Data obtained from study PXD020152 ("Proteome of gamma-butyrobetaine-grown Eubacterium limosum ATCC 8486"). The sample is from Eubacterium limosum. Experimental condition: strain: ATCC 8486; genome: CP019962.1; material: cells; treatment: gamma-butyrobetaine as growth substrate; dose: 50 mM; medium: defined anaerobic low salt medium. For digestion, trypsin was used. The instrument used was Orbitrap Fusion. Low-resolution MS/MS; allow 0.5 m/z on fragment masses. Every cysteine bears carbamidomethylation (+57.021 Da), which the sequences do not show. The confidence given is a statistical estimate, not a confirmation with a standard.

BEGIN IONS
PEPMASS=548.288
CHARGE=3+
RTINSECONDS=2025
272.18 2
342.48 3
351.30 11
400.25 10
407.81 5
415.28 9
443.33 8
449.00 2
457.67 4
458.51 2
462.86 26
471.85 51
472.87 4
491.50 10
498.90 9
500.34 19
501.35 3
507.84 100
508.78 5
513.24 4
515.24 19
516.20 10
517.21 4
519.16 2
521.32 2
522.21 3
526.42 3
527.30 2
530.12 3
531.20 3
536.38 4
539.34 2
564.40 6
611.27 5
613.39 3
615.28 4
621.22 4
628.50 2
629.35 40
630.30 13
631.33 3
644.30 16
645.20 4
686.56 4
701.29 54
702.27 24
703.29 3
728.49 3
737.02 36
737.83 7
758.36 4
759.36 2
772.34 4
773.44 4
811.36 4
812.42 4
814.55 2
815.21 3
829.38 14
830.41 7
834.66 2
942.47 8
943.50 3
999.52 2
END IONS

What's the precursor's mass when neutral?
Computed: 1641.842 Da. Method: (m/z − 1.00728) × 3.

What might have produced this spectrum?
{"AVTMLIEAIGEDPQR": "99%"}

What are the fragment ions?
400.25 y3, 515.24 y4, 644.30 y5, 701.29 y6, 351.30 y6 2+, 407.81 y7 2+, 443.33 y8 2+, 507.84 y9 2+, 564.40 y10 2+, 737.02 y13 2+, 272.18 b3, 629.35 b6, 758.36 b7, 829.38 b8, 415.28 b8 2+, 942.47 b9, 471.85 b9 2+, 999.52 b10, 500.34 b10 2+, 498.90 y9-H2O 2+, 462.86 b9-H2O 2+, 491.50 b10-H2O 2+, 630.30 b6 iso1, 645.20 y5 iso1, 702.27 y6 iso1, 759.36 b7 iso1, 830.41 b8 iso1, 943.50 b9 iso1

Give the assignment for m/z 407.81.
What appears at m/z 407.81 is y7 2+, namely the last 7 residues (IGEDPQR), charge 2+.

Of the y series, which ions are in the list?
y3, y4, y5, y6, y7, y8, y9, y10 and y13.

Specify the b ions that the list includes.
b3, b6, b7, b8, b9 and b10.

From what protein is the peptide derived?
GTP cyclohydrolase 1 (folE, A0AAC9QUA1), residues 9 to 23.